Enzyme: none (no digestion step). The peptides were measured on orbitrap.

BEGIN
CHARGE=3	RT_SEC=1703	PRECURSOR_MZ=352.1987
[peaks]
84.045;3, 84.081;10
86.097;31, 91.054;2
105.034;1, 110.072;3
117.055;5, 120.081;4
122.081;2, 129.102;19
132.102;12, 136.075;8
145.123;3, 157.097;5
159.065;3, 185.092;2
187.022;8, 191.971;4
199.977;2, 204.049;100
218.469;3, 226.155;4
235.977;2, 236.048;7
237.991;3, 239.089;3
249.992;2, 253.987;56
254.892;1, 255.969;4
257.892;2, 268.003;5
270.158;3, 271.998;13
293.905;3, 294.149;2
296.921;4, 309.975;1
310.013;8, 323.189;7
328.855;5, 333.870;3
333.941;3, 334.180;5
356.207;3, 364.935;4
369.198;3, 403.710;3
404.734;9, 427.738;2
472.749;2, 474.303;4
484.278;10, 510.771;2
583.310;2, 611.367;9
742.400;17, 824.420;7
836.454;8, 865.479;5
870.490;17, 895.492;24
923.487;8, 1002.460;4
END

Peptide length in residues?
9 amino acid residues.

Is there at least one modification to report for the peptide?
No modification to report.

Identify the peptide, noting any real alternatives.
SPKMHRSVL (prob. 99%)

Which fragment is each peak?
84.081 Imm-K-NH3
86.097 Imm-L/I
110.072 Imm-H
132.102 y1
157.097 b3^2
185.092 b2
323.189 y8^3
369.198 b6^2
403.710 b7-H2O^2
474.303 y4
484.278 y8^2
611.367 y5
742.400 y6
824.420 b7
870.490 y7
895.492 a8
923.487 b8